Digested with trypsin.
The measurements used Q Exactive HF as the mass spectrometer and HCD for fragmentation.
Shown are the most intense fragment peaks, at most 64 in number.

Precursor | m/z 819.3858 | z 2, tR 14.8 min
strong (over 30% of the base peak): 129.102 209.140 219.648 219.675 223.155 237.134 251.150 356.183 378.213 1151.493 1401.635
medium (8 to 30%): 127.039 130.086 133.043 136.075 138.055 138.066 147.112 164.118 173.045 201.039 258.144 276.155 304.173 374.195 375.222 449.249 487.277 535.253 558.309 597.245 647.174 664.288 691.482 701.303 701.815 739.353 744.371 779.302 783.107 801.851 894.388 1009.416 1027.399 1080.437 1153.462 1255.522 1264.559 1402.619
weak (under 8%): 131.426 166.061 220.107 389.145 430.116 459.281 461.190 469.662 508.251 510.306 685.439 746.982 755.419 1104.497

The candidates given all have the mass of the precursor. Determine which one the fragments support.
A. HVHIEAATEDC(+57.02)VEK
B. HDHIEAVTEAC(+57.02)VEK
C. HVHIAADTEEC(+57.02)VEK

C, sequence HVHIAADTEEC(+57.02)VEK.

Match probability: 0.99
Marked peaks: {"129.102": "y1-H2O", "130.086": "y1-NH3", "133.043": "imm. C(cam)", "147.112": "y1", "209.140": "a2", "223.155": "internal HI-CO", "237.134": "b2", "251.150": "internal HI", "258.144": "y2-H2O", "276.155": "y2", "356.183": "b3-H2O", "374.195": "b3", "375.222": "y3", "389.145": "internal EC(+57.02)V", "459.281": "a4", "487.277": "b4", "535.253": "y4", "558.309": "b5", "664.288": "y5", "744.371": "b7", "894.388": "y7", "1009.416": "y8", "1080.437": "y9", "1151.493": "y10", "1264.559": "y11", "1401.635": "y12"}